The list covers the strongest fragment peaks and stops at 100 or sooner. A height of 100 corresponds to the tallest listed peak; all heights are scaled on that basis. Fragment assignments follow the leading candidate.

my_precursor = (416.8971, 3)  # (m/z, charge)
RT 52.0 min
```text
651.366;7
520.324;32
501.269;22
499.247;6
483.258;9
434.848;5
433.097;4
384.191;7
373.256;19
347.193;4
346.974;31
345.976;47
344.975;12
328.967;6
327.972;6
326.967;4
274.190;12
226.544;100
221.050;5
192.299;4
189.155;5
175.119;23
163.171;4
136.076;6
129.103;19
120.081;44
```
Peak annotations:
* 175.119 = y1
* 274.190 = y2
* 373.256 = y3
* 520.324 = y4
* 651.366 = y5
* 501.269 = b5
* 384.191 = b4-H2O
* 483.258 = b5-H2O
* 120.081 = F immonium
Suggested sequence: DGTKVPMFVVR (firm, 99%)
Modifications: none; Theoretical neutral mass: 1247.6696 Da; Intensity explained: 40%

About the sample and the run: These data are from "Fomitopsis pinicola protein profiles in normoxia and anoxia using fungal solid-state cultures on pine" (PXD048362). Derived from Fomitopsis pinicola. The proteins were cleaved with trypsin. Spectra from Orbitrap Exploris 480.